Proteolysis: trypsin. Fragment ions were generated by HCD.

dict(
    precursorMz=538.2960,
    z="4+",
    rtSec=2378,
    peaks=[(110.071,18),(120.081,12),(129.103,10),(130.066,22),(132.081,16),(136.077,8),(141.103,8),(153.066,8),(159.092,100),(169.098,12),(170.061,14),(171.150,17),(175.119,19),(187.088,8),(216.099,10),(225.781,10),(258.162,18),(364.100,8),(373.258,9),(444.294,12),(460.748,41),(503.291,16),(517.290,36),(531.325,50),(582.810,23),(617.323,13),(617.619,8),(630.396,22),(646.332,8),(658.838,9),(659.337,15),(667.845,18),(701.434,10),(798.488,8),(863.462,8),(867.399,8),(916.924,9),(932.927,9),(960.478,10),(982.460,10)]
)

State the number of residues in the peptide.
Number of residues: 20.

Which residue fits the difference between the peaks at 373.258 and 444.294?
Peak-to-peak difference 71.036; matches alanine (A), residue mass 71.037.

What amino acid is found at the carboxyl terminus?
Arginine, R.

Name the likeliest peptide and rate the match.
RVWVGQHGLMSTPAVSAVVR (99%)

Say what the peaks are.
- 110.07: Imm-H
- 120.08: b_2-NH3^2
- 141.10: internal PA-CO
- 159.09: Imm-W
- 169.10: internal PA
- 175.12: y_1
- 373.26: y_3
- 444.29: y_4
- 460.75: b_8^2
- 517.29: b_9^2
- 531.33: y_5
- 582.81: b_10^2
- 617.32: b_11-H2O^2
- 630.40: y_6
- 667.85: b_12-H2O^2
- 701.43: y_7
- 798.49: y_8
- 863.46: b_7

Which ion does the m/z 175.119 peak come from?
At m/z 175.119 the ion is y_1, which denotes the last residue (R), charge 1+.